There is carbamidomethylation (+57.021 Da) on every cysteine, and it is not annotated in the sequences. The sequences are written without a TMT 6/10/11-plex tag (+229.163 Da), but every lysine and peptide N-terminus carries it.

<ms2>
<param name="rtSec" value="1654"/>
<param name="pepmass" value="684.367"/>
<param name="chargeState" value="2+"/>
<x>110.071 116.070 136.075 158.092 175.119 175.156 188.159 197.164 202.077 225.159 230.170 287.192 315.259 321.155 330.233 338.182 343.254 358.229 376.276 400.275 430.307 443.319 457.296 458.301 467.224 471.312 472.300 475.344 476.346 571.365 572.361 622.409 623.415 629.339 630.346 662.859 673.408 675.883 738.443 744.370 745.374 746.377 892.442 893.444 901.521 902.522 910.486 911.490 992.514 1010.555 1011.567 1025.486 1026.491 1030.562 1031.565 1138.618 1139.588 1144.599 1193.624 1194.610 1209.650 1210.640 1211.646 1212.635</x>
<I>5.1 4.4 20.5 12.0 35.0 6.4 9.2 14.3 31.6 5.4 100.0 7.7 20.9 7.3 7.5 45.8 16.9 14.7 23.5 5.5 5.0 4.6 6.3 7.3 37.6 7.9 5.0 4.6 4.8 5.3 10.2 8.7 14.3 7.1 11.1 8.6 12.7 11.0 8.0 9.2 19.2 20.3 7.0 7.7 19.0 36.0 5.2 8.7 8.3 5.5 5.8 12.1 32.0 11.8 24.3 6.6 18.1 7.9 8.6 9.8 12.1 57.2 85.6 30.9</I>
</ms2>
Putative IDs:
* IGATTLDEYR (0.90)
Molecular formula: C57[13C]4H99N14[15N]O20 | Theoretical neutral mass: 1366.7295 Da | Explained intensity: 37% | Backbone bonds with an ion: 8 of 9 | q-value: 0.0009 | Observed mass: 1366.719 Da | Cleavage: one end was not made by the enzyme | Order not fixed by the main ion series: L6-D7
Peak assignments:
y1 +R	175.119
y2 +Y	338.182
y3 +E	467.224
y9	1025.486
b1 +I	343.254
b2 +G	400.275
b3 +A	471.312
b4 +T	572.361
b5 +T	673.408
b7 +LD	901.521
b8 +E	1030.562
b9 +Y	1193.624
y1-NH3	158.092
y2-NH3	321.155
a1	315.259
a3	443.319
immonium Y	136.075
cleaved tag	230.170

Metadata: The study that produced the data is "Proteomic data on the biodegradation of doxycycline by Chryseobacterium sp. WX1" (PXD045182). The material is from Chryseobacterium sp. P567. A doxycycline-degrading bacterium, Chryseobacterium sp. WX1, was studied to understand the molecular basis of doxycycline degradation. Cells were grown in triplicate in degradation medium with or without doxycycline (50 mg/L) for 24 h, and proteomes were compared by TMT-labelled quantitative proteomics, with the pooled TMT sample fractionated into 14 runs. The sample: strain: WX1; material: cells; time: 24 h; medium: doxycycline degradation medium. Proteins were subjected to digestion with trypsin. Instrument = Orbitrap Exploris 480; fragmentation = HCD.